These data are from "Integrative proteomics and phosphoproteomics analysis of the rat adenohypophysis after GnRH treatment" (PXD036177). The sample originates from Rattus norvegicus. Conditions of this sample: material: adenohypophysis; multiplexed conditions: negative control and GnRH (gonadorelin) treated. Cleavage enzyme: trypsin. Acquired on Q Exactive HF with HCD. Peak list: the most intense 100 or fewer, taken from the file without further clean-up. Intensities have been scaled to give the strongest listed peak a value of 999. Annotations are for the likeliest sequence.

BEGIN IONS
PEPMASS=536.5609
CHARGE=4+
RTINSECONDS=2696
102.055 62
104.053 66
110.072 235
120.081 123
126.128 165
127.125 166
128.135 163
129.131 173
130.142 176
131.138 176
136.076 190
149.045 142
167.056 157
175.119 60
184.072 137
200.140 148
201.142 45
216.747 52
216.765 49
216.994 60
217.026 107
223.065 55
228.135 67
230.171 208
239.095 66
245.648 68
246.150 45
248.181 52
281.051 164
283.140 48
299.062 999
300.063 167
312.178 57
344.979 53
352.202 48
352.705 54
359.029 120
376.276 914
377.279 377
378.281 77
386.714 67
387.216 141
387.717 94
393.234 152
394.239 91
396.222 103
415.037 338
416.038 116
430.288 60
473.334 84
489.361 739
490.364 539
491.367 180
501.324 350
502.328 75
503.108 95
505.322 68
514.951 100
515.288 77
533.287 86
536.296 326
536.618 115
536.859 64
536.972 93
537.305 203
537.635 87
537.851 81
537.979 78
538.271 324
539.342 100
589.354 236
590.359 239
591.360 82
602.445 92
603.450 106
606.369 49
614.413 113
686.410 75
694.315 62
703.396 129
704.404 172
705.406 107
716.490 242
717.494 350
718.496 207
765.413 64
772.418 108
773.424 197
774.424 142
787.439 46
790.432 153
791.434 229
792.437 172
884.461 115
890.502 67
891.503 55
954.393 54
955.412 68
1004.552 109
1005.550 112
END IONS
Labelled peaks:
m/z 376.276: y1 +K[+229.1629]
m/z 505.322: y2 +E
m/z 606.369: y3 +T
m/z 884.461: y5 +YD
m/z 765.413: y11 2+
m/z 430.288: b2 +[+229.1629]-IS
m/z 501.324: b3 +A
m/z 614.413: b4 +I
m/z 703.396: y4-H2O
m/z 352.202: y4-H2O 2+
m/z 473.334: a3
m/z 283.140: int(PAN)
m/z 396.222: int(IPAN)
m/z 533.287: int(PANIH)
m/z 102.055: imm(E)
m/z 110.072: imm(H)
m/z 136.076: imm(Y)
m/z 230.171: intact tag
m/z 126.128: tag reporter
m/z 127.125: tag reporter
m/z 128.135: tag reporter
m/z 129.131: tag reporter
m/z 130.142: tag reporter
m/z 131.138: tag reporter
m/z 377.279: y1 iso1
m/z 378.281: y1 iso2
m/z 502.328: b3 iso1
Possible peptides:
1. [+229.1629]-ISAIPANIHIYDTEK[+229.1629] (prob. 0.99)
Modifications: a TMT 6/10/11-plex tag on the N-terminus and a TMT 6/10/11-plex tag on K15; Monoisotopic mass: 2142.2090 Da; Error: +2.5 ppm; Intensity explained: 29%; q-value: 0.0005; Observed mass: 2142.214 Da; Peptide ends: one end was not made by the enzyme; Residues whose order the peaks leave open: I1-S2, P5-I10, Y11-D12